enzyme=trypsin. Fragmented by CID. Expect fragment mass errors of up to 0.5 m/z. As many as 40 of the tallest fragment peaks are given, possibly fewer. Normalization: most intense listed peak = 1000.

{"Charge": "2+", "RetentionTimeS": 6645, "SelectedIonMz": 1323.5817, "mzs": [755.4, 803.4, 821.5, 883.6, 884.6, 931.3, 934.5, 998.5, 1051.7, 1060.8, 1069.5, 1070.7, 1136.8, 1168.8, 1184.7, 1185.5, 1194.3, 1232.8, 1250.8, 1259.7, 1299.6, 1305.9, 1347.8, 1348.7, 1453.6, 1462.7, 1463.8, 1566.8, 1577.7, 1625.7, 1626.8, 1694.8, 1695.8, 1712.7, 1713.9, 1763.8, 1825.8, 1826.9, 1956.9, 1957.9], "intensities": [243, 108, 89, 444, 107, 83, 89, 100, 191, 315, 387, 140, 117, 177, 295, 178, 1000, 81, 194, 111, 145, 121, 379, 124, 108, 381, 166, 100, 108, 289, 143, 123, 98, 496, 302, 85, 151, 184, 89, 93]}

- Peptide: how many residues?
  The peptide has 21 residues.

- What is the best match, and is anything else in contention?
  YFTDYMLSYDYDADKGWHDLK (firm)

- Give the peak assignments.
  y6 = 755.4, b6-H2O = 803.4, b6 = 821.5, y7 = 883.6, y7+i = 884.6, b7 = 934.5, y8 = 998.5, y17-H2O²⁺ or y9-H2O = 1051.7, y17²⁺ = 1060.8, y9 = 1069.5, y9+i = 1070.7, b18²⁺ = 1136.8, y19²⁺ = 1168.8, y10 or b9 = 1184.7, b19²⁺ = 1194.3, b20²⁺ = 1250.8, b10 = 1299.6, y11 = 1347.8, y11+i = 1348.7, y12 = 1462.7, y12+i = 1463.8, b12 = 1577.7, y13 = 1625.7, y13+i = 1626.8, y14-H2O = 1694.8, y14-H2O+i = 1695.8, y14 = 1712.7, y14+i = 1713.9, b14 = 1763.8, y15 = 1825.8, y15+i = 1826.9, y16 = 1956.9, y16+i = 1957.9